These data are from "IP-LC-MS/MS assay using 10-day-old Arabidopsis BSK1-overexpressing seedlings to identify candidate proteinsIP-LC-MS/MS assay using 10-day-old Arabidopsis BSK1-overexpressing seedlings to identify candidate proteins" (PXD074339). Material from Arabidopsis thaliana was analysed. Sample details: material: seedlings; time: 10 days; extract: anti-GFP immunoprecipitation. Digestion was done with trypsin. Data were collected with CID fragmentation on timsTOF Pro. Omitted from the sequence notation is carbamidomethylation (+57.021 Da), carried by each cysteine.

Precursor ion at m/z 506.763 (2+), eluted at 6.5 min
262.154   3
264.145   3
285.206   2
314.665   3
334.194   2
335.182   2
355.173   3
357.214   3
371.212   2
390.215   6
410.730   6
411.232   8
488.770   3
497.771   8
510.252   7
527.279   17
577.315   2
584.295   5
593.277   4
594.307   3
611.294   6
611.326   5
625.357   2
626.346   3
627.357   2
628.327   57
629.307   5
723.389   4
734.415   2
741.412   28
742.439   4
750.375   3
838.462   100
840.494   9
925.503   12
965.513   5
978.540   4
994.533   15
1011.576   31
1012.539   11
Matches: {"SSPLTHQSR": "near certain, 99%"}
Formula: C41H69N15O15
Theoretical neutral mass: 1011.5098 Da
Intensity explained: 68%
Backbone bonds with an ion: 7 of 8
Observed mass: 1011.511 Da
Order not shown by the fragments: S8-R9
Identified fragments: 262.15 = y2; 390.22 = y3; 527.28 = y4; 264.15 = y4++; 628.33 = y5; 314.67 = y5++; 741.41 = y6; 371.21 = y6++; 838.46 = y7; 925.50 = y8; 510.25 = y4-NH3; 611.29 = y5-NH3; 723.39 = y6-H2O; 410.73 = y7-H2O++; 497.77 = precursor-H2O++; 1012.54 = precursor; 577.32 = internal-PLTHQ